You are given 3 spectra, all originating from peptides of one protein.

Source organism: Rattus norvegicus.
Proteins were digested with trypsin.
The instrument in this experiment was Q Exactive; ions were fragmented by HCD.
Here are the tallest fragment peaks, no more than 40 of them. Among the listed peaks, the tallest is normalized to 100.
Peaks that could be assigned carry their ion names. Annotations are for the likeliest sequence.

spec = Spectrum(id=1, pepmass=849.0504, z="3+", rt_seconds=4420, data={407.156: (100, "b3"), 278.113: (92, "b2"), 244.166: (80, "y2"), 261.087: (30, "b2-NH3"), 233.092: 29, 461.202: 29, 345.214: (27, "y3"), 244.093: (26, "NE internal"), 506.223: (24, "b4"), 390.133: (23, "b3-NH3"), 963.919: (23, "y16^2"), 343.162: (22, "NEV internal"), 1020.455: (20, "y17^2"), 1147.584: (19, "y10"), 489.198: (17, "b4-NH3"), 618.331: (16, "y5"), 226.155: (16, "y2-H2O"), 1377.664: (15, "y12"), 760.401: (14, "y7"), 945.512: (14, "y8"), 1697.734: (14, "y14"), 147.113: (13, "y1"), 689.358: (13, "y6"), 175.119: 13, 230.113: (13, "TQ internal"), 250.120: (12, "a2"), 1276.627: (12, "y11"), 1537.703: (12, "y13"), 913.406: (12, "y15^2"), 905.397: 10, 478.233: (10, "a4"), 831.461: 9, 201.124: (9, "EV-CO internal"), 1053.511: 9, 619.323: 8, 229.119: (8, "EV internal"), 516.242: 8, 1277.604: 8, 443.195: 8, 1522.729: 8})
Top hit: YNEVLTQC[Carbamidomethyl]C[Carbamidomethyl]TESDK[Carbamidomethyl]AAC[Carbamidomethyl]LTPK
Estimated confidence: fairly high

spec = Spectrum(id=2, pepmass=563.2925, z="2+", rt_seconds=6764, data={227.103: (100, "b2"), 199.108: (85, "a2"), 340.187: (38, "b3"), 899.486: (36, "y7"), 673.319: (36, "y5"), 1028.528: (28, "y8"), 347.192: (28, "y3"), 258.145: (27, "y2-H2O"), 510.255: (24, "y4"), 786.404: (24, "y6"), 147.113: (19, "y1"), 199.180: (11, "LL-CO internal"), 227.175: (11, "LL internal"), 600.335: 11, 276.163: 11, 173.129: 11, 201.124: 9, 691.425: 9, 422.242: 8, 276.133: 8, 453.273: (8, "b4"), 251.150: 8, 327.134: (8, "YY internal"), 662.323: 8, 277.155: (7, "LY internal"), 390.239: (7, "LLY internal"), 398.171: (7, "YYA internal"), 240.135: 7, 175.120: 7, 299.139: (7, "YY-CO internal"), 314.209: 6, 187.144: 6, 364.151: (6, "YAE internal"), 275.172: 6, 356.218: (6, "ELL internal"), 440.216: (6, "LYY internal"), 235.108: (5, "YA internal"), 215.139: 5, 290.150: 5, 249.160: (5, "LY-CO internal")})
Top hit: PELLYYAEK
Estimated confidence: high

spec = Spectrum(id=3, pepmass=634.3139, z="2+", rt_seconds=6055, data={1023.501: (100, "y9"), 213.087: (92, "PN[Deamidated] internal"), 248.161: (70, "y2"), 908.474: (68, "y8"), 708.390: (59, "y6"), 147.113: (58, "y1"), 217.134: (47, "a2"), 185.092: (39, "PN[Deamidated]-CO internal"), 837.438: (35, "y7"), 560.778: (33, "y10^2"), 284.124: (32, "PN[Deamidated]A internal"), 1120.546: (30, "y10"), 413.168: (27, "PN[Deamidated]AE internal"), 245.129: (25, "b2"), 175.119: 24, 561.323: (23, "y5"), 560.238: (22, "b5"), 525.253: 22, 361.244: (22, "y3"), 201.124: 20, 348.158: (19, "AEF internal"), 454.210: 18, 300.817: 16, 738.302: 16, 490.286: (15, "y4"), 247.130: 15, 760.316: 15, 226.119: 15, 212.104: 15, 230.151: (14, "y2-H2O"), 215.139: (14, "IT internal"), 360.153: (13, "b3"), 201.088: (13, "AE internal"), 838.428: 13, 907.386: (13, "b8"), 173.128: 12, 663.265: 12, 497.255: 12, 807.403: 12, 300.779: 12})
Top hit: FPN[Deamidated]AEFAEITK
Estimated confidence: high

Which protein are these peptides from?
Albumin (Alb, P02770).

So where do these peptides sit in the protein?
PELLYYAEK (176-184), YNEVLTQCCTESDKAACLTPK (185-205), FPNAEFAEITK (247-257).

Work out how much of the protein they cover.
The peptides cover 41 of the 608 residues, i.e. 7%.